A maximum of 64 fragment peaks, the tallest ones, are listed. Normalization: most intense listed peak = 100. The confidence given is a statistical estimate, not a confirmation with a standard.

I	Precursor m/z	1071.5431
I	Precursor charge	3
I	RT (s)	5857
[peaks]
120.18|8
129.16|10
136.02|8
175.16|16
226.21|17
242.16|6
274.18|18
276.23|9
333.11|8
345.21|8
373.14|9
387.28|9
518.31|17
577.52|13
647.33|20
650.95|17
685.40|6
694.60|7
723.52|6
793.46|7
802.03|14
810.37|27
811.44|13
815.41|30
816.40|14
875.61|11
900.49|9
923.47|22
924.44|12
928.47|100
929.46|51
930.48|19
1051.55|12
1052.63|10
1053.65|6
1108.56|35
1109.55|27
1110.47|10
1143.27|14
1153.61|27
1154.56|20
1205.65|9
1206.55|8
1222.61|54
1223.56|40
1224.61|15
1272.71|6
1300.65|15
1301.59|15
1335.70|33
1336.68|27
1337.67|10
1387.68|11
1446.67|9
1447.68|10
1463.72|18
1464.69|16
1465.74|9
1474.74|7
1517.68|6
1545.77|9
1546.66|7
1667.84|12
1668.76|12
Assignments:
175.16 → y1 +R
274.18 → y2 +V
387.28 → y3 +I
518.31 → y4 +M
647.33 → y5 +E
810.37 → y6 +Y
923.47 → y7 +L
1051.55 → y8 +Q
1108.56 → y9 +G
1222.61 → y10 +N
1335.70 → y11 +L
1463.72 → y12 +Q
1667.84 → y14 +GF
1143.27 → y21++
815.41 → b8
928.47 → b9 +L
1153.61 → b12 +PGA
577.52 → b12++
1300.65 → b13 +F
650.95 → b13++
1387.68 → b14 +S
694.60 → b14++
1474.74 → b15 +S
1545.77 → b16 +A
802.03 → b17++ +G
875.61 → b18++ +F
1205.65 → y10-NH3
723.52 → y12-H2O++
685.40 → b14-H2O++
900.49 → a9
1272.71 → a13
120.18 → imm F
136.02 → imm Y
811.44 → y6 isotope
816.40 → b8 isotope
924.44 → y7 isotope
929.46 → b9 isotope
1052.63 → y8 isotope
1109.55 → y9 isotope
1154.56 → b12 isotope
1223.56 → y10 isotope
1301.59 → b13 isotope
1336.68 → y11 isotope
1464.69 → y12 isotope
1546.66 → b16 isotope
1668.76 → y14 isotope
Likeliest peptide: SGTIGRNELPGAFSSAGFQLNGQLYEMIVR (prob. 0.99)
Mods: none
Chemical formula: C141H222N40O44S
Calculated mass: 3211.6084 Da
Mass error: -0.3 ppm
Intensity explained: 83%
Bonds covered: 20 of 29
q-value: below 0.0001
Residues the ladder does not order: S1-E8, P10-A12

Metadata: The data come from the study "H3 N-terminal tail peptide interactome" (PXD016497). Derived from Xenopus laevis. Sample conditions: material: egg extract; extract: biotinylated H3.3 N-terminal tail peptide pull-down, streptavidin beads. Cleavage enzyme: trypsin. Spectra were recorded on Orbitrap Fusion using HCD fragmentation. Fragment m/z values are accurate only to about 0.5.